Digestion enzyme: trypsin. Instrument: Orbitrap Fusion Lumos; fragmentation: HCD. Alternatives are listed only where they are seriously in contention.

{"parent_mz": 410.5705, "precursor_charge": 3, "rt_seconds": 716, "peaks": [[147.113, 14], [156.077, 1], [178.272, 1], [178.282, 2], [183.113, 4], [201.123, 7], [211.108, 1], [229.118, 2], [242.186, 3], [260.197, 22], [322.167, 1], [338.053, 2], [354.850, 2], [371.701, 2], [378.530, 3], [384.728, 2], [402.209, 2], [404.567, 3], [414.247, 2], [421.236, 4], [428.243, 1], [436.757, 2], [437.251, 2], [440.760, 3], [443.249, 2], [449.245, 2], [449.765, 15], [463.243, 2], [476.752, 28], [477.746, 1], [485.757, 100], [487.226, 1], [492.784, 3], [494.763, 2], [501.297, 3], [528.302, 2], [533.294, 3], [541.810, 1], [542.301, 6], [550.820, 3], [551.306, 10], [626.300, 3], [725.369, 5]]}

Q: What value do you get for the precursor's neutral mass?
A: The neutral mass is 1228.690 Da, from (m/z − 1.00728) × 3.

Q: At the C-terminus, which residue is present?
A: Lysine [K].

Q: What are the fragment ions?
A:
147.113 y1
260.197 y2
501.297 y8++
229.118 b2
384.728 b6++
428.243 b7++
485.757 b8++
542.301 b9++
242.186 y2-H2O
443.249 y7-NH3++
492.784 y8-NH3++
211.108 b2-H2O
476.752 b8-H2O++
533.294 b9-H2O++
201.123 a2
404.567 precursor-H2O+++
487.226 internal QRSD
528.302 internal RQRS

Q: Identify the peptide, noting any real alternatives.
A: EVVRQRSDLK - 0.99